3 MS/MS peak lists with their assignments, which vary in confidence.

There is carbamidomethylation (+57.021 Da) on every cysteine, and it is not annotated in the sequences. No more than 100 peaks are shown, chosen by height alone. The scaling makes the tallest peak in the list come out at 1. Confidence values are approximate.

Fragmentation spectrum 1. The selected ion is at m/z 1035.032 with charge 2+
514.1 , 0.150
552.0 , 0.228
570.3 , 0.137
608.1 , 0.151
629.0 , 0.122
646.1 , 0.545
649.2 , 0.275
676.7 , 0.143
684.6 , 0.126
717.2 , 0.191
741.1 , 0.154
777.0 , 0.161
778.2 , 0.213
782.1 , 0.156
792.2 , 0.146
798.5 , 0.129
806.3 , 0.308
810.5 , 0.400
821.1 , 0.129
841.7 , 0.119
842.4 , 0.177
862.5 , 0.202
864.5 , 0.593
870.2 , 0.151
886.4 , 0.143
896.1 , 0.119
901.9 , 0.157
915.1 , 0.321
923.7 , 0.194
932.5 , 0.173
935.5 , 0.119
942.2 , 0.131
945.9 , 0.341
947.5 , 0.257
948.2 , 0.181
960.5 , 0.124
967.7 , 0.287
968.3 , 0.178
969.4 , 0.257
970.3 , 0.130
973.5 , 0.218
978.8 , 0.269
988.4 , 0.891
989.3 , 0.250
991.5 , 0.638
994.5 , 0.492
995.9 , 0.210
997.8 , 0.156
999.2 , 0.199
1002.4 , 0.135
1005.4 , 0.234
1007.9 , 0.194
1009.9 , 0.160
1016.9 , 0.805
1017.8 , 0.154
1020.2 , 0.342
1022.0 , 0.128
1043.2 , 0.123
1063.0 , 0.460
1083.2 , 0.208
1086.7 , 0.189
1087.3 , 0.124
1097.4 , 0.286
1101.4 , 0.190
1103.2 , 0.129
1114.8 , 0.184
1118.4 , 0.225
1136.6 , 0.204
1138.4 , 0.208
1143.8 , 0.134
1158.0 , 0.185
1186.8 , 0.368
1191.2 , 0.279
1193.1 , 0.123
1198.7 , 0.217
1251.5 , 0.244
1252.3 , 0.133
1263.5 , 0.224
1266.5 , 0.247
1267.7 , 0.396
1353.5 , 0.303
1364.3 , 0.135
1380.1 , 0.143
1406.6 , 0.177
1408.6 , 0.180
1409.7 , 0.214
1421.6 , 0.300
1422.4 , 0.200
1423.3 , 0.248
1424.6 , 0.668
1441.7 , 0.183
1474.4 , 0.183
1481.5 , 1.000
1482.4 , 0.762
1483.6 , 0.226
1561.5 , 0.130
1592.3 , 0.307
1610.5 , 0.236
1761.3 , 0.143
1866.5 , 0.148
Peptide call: no peptide assigned

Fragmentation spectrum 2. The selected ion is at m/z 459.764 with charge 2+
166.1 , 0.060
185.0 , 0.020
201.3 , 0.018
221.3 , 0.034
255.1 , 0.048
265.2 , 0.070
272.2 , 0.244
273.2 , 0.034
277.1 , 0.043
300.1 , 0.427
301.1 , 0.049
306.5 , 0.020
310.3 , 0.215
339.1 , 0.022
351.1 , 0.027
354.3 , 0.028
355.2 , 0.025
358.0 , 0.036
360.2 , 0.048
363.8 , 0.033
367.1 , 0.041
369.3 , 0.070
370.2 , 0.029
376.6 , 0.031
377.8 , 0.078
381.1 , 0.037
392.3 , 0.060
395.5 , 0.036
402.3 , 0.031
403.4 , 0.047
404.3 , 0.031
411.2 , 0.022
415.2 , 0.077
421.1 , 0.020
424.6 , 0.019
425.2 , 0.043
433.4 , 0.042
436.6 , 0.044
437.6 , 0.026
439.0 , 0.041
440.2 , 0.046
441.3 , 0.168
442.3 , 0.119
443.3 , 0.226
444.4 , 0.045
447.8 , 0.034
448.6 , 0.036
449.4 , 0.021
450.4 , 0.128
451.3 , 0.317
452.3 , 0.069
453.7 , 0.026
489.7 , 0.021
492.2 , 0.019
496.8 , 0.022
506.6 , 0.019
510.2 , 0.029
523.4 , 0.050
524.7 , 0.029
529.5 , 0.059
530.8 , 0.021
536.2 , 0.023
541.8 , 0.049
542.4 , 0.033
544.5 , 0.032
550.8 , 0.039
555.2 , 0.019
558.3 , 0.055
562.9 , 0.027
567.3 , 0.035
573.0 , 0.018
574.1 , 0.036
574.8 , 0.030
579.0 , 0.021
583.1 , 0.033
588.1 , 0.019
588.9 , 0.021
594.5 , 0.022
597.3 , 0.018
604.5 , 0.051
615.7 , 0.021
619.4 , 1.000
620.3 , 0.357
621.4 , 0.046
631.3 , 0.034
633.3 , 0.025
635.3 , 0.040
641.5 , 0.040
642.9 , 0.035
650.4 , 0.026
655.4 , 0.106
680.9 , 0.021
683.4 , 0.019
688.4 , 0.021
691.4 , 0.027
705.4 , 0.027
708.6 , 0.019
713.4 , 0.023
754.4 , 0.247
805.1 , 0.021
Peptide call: unknown

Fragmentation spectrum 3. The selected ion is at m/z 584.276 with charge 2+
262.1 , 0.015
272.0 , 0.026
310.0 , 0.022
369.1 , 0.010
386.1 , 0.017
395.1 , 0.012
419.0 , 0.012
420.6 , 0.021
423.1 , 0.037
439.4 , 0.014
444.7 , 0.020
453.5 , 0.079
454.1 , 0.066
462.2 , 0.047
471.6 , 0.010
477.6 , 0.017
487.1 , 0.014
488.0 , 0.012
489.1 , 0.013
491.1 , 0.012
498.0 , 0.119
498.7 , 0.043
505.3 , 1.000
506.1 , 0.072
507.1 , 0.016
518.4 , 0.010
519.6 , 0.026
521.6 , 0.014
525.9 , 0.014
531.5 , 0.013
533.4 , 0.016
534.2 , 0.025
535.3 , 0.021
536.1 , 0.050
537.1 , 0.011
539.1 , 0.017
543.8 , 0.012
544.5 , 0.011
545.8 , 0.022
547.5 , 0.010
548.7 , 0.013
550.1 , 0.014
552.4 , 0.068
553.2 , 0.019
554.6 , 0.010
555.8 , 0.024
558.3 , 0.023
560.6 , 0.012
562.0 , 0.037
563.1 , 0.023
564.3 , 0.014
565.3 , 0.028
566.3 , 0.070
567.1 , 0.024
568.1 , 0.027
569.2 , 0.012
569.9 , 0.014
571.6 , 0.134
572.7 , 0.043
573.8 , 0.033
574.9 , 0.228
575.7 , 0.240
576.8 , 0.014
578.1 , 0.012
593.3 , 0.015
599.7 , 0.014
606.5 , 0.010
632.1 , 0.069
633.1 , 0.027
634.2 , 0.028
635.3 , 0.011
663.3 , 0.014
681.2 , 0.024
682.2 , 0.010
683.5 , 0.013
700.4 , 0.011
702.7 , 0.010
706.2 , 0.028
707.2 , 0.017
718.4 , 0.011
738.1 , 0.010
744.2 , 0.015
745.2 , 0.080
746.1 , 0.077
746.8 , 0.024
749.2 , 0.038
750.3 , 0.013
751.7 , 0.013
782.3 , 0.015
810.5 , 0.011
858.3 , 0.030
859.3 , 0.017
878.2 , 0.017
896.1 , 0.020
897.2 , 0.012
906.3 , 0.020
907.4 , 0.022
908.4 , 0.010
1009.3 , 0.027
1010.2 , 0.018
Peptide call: no confident match

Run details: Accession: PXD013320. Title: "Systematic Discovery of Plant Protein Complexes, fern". The material is from Ceratopteris richardii. The proteins underwent trypsin digestion. The instrument was Orbitrap Fusion. The fragment scans are low resolution (about ±0.5 m/z).